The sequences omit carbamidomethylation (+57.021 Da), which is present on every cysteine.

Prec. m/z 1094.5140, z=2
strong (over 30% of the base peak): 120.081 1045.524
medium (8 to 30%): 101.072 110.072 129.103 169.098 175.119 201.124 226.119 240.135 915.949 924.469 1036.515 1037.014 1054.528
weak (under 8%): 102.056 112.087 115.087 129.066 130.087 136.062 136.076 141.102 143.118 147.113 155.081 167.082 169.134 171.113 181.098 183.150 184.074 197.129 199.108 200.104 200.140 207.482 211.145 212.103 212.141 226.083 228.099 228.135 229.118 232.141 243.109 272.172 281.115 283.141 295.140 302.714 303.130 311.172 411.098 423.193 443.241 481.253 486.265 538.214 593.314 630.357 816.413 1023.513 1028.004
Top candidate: NQPPRPGSAMAHFS(+79.97)PVGTTR
Estimated confidence: 0.85
PTMs: phosphorylation on S14
Formula: C90H143N30O30PS
Monoisotopic mass: 2187.0045 Da
Precursor mass error: +4.1 ppm
Matched intensity: 42%
Backbone bonds with an ion: 4 of 19
Taxon: Neurospora crassa
Residues the ladder does not order: N1-Q2, P3-R5, P6-S14, P15-T19
Interpreted peaks: 101.072 [immonium Q]; 110.072 [immonium H]; 112.087 [immonium R-NH3]; 120.081 [immonium F]; 155.081 [PG internal]; 169.134 [PV-CO internal]; 175.119 [y1]; 197.129 [PV internal]; 226.083 [b2-NH3]; 226.119 [QP internal]; 243.109 [b2]; 593.314 [b5]; 630.357 [y6]; 816.413 [b8-H2O]; 924.469 [y18-H3PO4++]; 1045.524 [p-H3PO4++]

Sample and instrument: The sample was sourced from Neurospora crassa. Recorded for this sample: strain: FGSC 2489; genotype: wild type; medium: Vogel's salts, pre-grown on 2% sucrose; treatment: D-xylose; dose: 2 mM; time: 2 minute; extract: IMAC phosphopeptide enrichment. The peptides come from proteins digested with trypsin. For these measurements the instrument was Q Exactive.